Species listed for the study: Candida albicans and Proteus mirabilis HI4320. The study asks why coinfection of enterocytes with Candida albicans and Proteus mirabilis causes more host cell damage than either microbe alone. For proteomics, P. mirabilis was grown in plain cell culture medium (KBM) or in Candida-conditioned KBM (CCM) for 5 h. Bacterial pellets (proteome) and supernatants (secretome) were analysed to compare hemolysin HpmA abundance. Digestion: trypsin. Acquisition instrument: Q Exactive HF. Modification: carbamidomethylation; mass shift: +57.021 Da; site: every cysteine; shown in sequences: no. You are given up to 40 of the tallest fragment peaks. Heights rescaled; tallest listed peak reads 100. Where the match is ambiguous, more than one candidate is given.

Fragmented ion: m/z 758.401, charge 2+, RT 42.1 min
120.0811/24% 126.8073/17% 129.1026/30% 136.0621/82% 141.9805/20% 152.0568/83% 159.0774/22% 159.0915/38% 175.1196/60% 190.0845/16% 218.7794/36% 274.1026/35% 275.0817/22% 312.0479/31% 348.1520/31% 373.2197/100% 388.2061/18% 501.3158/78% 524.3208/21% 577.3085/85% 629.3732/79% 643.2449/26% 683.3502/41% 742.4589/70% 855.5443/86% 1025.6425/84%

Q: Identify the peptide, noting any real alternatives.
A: TGDGCGLLLQKPTR
Confidence in the match: 0.99

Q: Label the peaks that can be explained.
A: 159.08 (b2); 175.12 (y1); 274.10 (b3); 275.08 (int. GCG); 373.22 (y3); 501.32 (y4); 629.37 (y5); 643.24 (b7-H2O); 742.46 (y6); 855.54 (y7); 1025.64 (y9)

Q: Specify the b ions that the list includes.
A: b2 and b3.